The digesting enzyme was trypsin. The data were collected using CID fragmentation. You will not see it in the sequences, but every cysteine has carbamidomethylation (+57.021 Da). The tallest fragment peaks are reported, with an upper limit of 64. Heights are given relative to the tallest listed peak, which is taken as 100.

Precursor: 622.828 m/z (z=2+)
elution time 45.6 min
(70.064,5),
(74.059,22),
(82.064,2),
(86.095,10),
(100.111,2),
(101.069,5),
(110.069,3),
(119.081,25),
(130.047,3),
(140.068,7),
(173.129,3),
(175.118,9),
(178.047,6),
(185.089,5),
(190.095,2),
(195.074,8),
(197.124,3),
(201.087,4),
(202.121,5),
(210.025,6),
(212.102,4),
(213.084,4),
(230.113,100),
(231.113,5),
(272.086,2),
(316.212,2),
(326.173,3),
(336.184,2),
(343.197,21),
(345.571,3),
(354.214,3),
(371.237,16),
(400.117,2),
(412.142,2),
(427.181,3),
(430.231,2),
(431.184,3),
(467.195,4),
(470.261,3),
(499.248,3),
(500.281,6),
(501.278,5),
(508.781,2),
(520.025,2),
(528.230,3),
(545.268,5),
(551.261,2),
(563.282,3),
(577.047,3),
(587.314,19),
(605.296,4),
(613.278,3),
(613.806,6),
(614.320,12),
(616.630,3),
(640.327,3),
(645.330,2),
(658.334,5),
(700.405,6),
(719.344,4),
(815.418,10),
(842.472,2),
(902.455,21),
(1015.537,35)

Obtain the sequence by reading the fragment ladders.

Precursor m/z 622.828, charge 2+, neutral mass 1243.641 Da.

In the y series, reading runs from the C-terminus and begins at water plus a proton (19.018):
y1 175.118: +156.100 = R
y3 371.237: +196.119 = tentatively P + V, order unknown
y4 500.281: +129.044 = E
y5 587.314: +87.033 = S
y6 700.405: +113.091 = L/I
y7 815.418: +115.013 = D
y8 902.455: +87.037 = S
y9 1015.537: +113.082 = L/I
Remainder from the last y ion to MH+: 229.11 = tentatively Q + T, order unknown

From the N-terminus, the b series, with one proton (1.007) as its origin:
b2 230.113: +229.106 = tentatively Q + T, order unknown
b3 343.197: +113.084 = L/I
b4 430.231: +87.034 = S
b6 658.334: +228.103 = tentatively D + L/I, or E + V, or M + P, or N + N, order unknown

What the steps support is <gap 229.106>LSDLSE<gap 196.119>R; they leave the rest open. Any L could be I.

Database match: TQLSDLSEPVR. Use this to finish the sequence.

Gap 229.106 -> TQ (229.106)
Gap 196.119 -> PV (196.121)
The whole peptide comes to 1243.641 Da, against 1243.641 measured.

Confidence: secure, 99%
What each peak is: b2+ = 230.113, y9+ = 1015.537, a1+ = 74.059, b3+ = 343.197, y8+ = 902.455, y5+ = 587.314, y3+ = 371.237, parent-NH3++ = 614.320, y7+ = 815.418, Imm-L/I = 86.095, y1+ = 175.118, y6+ = 700.405, y4+ = 500.281, Imm-P = 70.064, b6+ = 658.334, Imm-Q = 101.069, a2+ = 202.121, b2-H2O+ = 212.102, b2-NH3+ = 213.084, b6-H2O+ = 640.327, b3-NH3+ = 326.173, b5-NH3+ = 528.230, y3-NH3+ = 354.214, b4+ = 430.231